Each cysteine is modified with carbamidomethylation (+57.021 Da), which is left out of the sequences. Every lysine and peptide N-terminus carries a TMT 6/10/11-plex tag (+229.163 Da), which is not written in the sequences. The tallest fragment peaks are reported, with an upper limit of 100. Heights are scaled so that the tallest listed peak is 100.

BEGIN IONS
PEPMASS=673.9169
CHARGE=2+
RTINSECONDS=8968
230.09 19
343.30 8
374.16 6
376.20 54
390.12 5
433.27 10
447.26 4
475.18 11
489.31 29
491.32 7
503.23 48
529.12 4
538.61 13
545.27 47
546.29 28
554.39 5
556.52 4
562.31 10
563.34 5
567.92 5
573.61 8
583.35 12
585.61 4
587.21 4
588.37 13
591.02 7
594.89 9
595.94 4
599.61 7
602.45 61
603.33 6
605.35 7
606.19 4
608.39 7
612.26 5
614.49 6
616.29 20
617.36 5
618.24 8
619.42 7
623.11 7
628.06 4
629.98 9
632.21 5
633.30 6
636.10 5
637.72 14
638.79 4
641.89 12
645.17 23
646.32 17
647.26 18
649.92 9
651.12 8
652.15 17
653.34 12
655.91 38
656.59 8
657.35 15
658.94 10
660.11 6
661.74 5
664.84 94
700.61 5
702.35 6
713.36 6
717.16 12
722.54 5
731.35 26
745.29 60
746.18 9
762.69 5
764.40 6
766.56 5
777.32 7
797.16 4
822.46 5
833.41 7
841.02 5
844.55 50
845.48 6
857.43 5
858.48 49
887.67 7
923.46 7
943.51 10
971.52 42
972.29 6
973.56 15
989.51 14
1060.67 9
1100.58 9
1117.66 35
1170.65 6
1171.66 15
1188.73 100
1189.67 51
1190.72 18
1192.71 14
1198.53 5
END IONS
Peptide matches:
1. GSELELLK: 99%
Modified residues: only the fixed ones
Molecular formula: C55[13C]8H109N11[15N]2O18
Calculated monoisotopic mass: 1345.8223 Da
Bond coverage: 7 of 7
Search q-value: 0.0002
Neutral mass: 1345.819 Da
Peak labels: 374.16 is b2, 376.20 is y1, 475.18 is a3, 489.31 is y2, 503.23 is b3, 602.45 is y3, 603.33 is y3 isotope, 616.29 is b4, 617.36 is b4 isotope, 664.84 is parent-H2O++, 713.36 is y4-H2O, 731.35 is y4, 745.29 is b5, 746.18 is b5 isotope, 844.55 is y5, 845.48 is y5 isotope, 858.48 is b6, 943.51 is a7, 971.52 is b7, 973.56 is y6, 1060.67 is y7

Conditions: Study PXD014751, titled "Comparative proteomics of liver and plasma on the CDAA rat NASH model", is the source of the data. Sample species: Rattus norvegicus. Proteins were cut into peptides with trypsin. Instrument: Orbitrap Fusion Lumos; fragmentation: CID. Fragment tolerance: 0.5 m/z.